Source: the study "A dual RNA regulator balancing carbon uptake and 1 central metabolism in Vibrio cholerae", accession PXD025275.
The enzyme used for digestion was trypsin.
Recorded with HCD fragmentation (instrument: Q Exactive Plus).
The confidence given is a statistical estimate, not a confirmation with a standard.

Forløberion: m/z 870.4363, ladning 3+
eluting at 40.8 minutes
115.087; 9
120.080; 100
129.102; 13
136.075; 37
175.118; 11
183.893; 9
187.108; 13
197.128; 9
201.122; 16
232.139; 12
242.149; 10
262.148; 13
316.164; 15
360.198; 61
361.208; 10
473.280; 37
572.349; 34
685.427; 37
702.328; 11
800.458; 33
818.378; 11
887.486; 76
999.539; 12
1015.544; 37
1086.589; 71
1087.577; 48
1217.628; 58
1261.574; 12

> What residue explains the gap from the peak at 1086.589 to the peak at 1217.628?
Subtraction gives 131.039, which matches the residue mass of methionine (M) (131.040).

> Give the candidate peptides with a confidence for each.
VSFPGYSANVEQIMAQSDLVIGAGR
Certainty: 0.99

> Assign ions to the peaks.
F immonium (120.080); Y immonium (136.075); y1 (175.118); b2 (187.108); y2 (232.139); int. QI (242.149); b3-H2O (316.164); y4 (360.198); y5 (473.280); y6 (572.349); y7 (685.427); y8 (800.458); y9 (887.486); y10 (1015.544); y11 (1086.589); y12 (1217.628); b12-H2O (1261.574)